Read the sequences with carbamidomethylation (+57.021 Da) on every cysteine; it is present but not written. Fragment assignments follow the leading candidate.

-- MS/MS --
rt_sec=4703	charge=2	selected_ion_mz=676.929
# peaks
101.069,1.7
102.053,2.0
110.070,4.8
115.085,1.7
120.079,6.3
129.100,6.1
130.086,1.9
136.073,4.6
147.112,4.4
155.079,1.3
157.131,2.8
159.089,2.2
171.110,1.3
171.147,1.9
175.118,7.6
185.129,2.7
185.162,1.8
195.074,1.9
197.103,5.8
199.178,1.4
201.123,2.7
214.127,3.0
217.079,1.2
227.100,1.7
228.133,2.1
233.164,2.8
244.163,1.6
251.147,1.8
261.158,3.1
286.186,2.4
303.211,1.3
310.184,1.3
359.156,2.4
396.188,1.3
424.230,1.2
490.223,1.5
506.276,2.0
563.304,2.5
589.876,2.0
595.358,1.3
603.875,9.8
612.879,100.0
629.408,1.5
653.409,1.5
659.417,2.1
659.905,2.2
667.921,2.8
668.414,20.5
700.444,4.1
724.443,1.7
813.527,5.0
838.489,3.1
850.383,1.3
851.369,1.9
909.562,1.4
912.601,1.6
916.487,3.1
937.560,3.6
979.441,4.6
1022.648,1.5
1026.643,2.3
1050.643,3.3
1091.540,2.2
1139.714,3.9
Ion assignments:
147.11 → y1 +K
303.21 → y2 +R
629.41 → y5 +NVI
700.44 → y6 +A
813.53 → y7 +L
912.60 → y8 +V
1026.64 → y9 +N
1139.71 → y10 +L
214.13 → b2 +GR
653.41 → b6
724.44 → b7 +A
838.49 → b8 +N
937.56 → b9 +V
1050.64 → b10 +I
603.88 → b11²⁺ +R
129.10 → y1-H2O
130.09 → y1-NH3
286.19 → y2-NH3
197.10 → b2-NH3
310.18 → b3-NH3
424.23 → b4-NH3
595.36 → b11-NH3²⁺
909.56 → a9
1022.65 → a10
667.92 → precursor-H2O²⁺
668.41 → precursor-NH3²⁺
Suggested sequence: GRLNVLANVIRK
ID confidence: almost certain, 99%
Mods: none; Formula: C59H109N21O15; Share of listed intensity explained: 33%; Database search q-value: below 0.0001; Precursor neutral mass: 1351.843 Da; Order not shown by the fragments: G1-R2

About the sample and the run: In terms of species, the sample is from Mus musculus. The sample: genotype: wild type. The digest was prepared with trypsin. Acquisition details: instrument Q Exactive Plus, fragmentation HCD.